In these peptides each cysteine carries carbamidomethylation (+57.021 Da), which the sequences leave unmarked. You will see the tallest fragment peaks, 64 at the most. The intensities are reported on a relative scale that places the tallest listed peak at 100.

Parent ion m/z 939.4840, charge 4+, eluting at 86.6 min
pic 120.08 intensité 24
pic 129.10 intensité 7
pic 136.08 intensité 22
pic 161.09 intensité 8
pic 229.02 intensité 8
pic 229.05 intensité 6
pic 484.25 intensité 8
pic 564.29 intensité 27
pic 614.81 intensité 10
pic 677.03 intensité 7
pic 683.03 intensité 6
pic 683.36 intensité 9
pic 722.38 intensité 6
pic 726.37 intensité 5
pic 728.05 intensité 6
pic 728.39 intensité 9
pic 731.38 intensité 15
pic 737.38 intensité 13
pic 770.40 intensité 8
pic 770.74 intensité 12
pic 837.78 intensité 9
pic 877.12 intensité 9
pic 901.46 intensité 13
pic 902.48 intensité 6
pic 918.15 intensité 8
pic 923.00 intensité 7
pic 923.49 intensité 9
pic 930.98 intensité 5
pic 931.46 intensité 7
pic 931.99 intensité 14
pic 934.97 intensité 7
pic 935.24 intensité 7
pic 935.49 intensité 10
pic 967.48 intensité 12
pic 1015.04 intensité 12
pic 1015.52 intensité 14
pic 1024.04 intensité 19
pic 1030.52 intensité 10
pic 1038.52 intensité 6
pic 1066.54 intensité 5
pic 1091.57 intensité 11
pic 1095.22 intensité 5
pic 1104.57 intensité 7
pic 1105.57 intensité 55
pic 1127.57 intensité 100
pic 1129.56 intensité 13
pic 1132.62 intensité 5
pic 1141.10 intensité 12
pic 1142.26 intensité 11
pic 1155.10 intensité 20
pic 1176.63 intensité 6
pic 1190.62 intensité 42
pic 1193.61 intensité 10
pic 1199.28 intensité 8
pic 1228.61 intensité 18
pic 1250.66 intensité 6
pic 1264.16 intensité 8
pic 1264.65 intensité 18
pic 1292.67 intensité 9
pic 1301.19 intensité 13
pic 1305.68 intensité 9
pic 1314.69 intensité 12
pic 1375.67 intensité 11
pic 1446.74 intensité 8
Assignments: 120.08 imm(F) | 136.08 imm(Y) | 161.09 y2 | 564.29 y11 2+ | 614.81 y12 2+ | 683.03 b19 3+ | 683.36 b19 3+ iso1 | 737.38 b20 3+ | 770.40 b21 3+ | 770.74 b21 3+ iso1 | 901.46 y9 | 923.00 b17-H2O 2+ | 923.49 b17-NH3 2+ | 931.99 b17 2+ | 934.97 p-H2O 4+ | 935.24 p-NH3 4+ | 935.49 p-NH3 4+ iso1 | 1015.04 b19-H2O 2+ | 1015.52 b19-NH3 2+ | 1024.04 b19 2+ | 1030.52 y10 | 1105.57 b20 2+ | 1127.57 y11 | 1155.10 b21 2+ | 1190.62 b22 2+ | 1193.61 b11 | 1228.61 y12 | 1264.16 b23 2+ | 1264.65 b23 2+ iso1 | 1305.68 b24-H2O 2+ | 1314.69 b24 2+ | 1375.67 y13 | 1446.74 y14
Best hit: KNGRVEIIAN(-17.03)DQGNRITPSYVAFTPEGERLIGDAA
Confidence: very weak, 15%
Not ruled out: KN(-17.03)GRVEIIANDQGNRITPSYVAFTPEGERLIGDAA (very weak, 15%); KNGRVEIIANDQGN(-17.03)RITPSYVAFTPEGERLIGDAA (very weak, 5%); none of these (moderate, 65%)
These differ only in where the modification sits.
Precursor neutral mass: 3753.907 Da

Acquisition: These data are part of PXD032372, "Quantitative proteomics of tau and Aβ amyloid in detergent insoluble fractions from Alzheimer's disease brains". This one is from Homo sapiens. Sarkosyl-insoluble pellets from frontal cortex of Alzheimer's disease brains were analysed by quantitative proteomics to measure amyloid-beta and tau peptides and their modifications. All runs are from AD brains; there is no control group. Sample conditions: material: frontal cortex; clinical group: Alzheimer's disease. Proteins were subjected to digestion with Lys-N. MS instrument: Orbitrap Eclipse | fragmentation: HCD.